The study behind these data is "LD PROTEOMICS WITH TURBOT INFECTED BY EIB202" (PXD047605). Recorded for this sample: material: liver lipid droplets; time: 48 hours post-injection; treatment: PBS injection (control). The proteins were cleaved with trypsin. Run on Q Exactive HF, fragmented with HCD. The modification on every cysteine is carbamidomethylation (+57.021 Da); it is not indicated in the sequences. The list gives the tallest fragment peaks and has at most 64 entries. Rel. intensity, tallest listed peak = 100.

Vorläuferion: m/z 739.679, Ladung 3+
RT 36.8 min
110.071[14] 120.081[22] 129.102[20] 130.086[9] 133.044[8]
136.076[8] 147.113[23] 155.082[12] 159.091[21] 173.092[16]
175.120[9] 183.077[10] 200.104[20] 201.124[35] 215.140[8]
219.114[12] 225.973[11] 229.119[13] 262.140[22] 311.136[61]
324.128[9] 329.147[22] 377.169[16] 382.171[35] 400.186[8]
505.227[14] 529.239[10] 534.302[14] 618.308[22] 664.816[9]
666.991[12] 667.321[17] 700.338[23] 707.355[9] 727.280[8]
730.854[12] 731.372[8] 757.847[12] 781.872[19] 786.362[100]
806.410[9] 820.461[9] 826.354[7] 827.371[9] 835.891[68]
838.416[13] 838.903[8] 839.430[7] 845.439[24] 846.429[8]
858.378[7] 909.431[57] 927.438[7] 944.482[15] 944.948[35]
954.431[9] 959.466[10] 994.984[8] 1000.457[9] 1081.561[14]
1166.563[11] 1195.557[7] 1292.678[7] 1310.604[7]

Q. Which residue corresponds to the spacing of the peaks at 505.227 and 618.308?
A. The observed gap, 113.081, agrees with the residue mass of leucine or isoleucine (L/I), 113.084.

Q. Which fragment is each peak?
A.
ion	m/z
y1	147.11
y2	262.14
y3	377.17
y4	505.23
y5	618.31
y7	845.44
y9	1081.56
y11^2	664.82
y12^2	700.34
y13^2	757.85
y14^2	786.36
y15^2	835.89
y16^2	909.43
y17^2	944.95
b3	329.15
b4	400.19
y1-H2O	129.10
y1-NH3	130.09
y18-NH3^2	1000.46
b2-H2O	183.08
b3-H2O	311.14
b4-H2O	382.17
b5-H2O	529.24
a2	173.09
int. AQ	200.10
int. AF	219.11
imm. H	110.07
imm. F	120.08
imm. C(cam)	133.04

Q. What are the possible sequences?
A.
1. EAQAFVGDASCHVNILQDDK (confident, 99%)

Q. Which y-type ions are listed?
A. y1, y2, y3, y4, y5, y7, y9, y11, y12, y13, y14, y15, y16 and y17.

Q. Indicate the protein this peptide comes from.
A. Putative plexin-B2-like (SMAX5B_019274, A0A2U9B3F2), residues 1172 to 1191 (shared; other genes: 5).

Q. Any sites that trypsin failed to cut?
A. Zero.

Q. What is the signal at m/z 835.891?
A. Peak at m/z 835.891, assigned y15^2: the last 15 residues (VGDASCHVNILQDDK), charge 2+.